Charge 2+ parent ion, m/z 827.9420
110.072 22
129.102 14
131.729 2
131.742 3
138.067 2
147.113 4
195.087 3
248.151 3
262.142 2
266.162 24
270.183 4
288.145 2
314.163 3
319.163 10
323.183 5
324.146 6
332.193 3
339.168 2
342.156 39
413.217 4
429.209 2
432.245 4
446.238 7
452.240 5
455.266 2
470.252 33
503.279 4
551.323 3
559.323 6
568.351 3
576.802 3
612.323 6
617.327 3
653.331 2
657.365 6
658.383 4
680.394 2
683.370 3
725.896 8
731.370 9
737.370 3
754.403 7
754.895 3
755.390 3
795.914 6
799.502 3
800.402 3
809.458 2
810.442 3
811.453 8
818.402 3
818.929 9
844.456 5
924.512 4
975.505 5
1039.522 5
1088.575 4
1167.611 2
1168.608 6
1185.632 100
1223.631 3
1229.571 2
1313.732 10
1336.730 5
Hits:
* FGHKPLMINNAIGDK - very strong
PTMs: none; Formula: C74H119N21O20S; Theoretical neutral mass: 1653.8661 Da; Precursor mass error: +2.0 ppm; Bond coverage: 14 of 14; Protein match: Conserved hypothetical archaeal protein (MMP0312, Q6M0F9); Location: 21-35; Species: Methanococcus maripaludis; Precursor neutral mass: 1653.869 Da; Stretches of unproven order: none
Labelled peaks:
110.072 22 Imm-H
129.102 14 y1-H2O
131.729 2 none
131.742 3 none
138.067 2 none
147.113 4 y1
195.087 3 int GH
248.151 3 none
262.142 2 y2
266.162 24 int HK
270.183 4 none
288.145 2 none
314.163 3 a3
319.163 10 y3
323.183 5 int GHK
324.146 6 b3-H2O
332.193 3 none
339.168 2 none
342.156 39 b3
413.217 4 int INNA
429.209 2 none
432.245 4 y4
446.238 7 none
452.240 5 b4-H2O
455.266 2 int PLMI
470.252 33 b4
503.279 4 y5
551.323 3 none
559.323 6 none
568.351 3 none
576.802 3 b10++
612.323 6 b11++
617.327 3 y6
653.331 2 none
657.365 6 y12++
658.383 4 none
680.394 2 b6
683.370 3 none
725.896 8 y13++
731.370 9 y7
737.370 3 none
754.403 7 y14++
754.895 3 b14++
755.390 3 b14++ 13C
795.914 6 none
799.502 3 none
800.402 3 none
809.458 2 none
810.442 3 none
811.453 8 none
818.402 3 none
818.929 9 p-H2O++
844.456 5 y8
924.512 4 b8
975.505 5 y9
1039.522 5 none
1088.575 4 y10
1167.611 2 y11-H2O
1168.608 6 y11-NH3
1185.632 100 y11
1223.631 3 b11
1229.571 2 none
1313.732 10 y12
1336.730 5 b12

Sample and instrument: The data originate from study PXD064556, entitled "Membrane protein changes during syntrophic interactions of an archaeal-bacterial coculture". The study covers Nitratidesulfovibrio vulgaris str. Hildenborough and Methanococcus maripaludis S2. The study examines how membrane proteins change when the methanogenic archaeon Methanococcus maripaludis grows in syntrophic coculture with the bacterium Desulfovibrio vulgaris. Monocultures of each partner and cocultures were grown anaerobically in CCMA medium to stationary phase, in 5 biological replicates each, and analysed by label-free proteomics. Sample details: treatment: monoculture; material: whole cells; medium: CCMA medium, anaerobic, 37 °C; time: stationary phase. Protease for the digest: trypsin. The fragmentation method was HCD, and the measurements were made on Orbitrap Exploris 480.